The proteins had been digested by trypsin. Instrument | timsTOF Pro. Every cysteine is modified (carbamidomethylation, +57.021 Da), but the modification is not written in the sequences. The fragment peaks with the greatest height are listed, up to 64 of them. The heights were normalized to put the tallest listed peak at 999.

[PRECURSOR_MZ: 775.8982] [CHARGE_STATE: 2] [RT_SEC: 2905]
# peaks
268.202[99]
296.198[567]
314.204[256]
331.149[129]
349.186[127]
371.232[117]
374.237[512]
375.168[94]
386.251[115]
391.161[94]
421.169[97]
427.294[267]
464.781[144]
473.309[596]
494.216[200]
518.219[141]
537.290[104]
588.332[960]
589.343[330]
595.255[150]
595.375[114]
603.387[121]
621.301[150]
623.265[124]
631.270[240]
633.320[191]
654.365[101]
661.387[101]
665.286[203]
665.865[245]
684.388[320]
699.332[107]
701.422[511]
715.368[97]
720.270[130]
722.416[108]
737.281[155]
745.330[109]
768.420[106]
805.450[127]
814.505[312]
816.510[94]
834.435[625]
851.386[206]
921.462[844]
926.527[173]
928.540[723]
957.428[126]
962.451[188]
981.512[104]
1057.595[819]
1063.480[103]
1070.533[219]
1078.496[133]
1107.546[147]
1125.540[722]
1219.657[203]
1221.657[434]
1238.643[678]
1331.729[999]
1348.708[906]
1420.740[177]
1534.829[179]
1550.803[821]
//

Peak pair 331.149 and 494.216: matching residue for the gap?
The residue matching the gap of 163.067 is tyrosine (Y), residue mass 163.063.

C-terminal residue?
Lysine, i.e. K.

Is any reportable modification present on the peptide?
None.

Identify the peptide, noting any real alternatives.
  MAQYENLLDVLNK 0.99

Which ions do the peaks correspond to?
588.332 → y5+
1348.708 → y11+
1057.595 → y9+
928.540 → y8+
473.309 → y4+
374.237 → y3+
701.422 → y6+
684.388 → y6-NH3+
814.505 → y7+
665.865 → y11-H2O++
494.216 → b4+
737.281 → b6+
464.781 → y8++
1078.496 → b9+
720.270 → b6-NH3+
331.149 → b3+
Apparently also in the isolation window: ITVLGFSGSDILSSR, charge 2, m/z 776.42; its peaks: y3+ 349.186, b4+ 427.294, y8+ 834.435, y9+ 921.462, y12+ 1238.643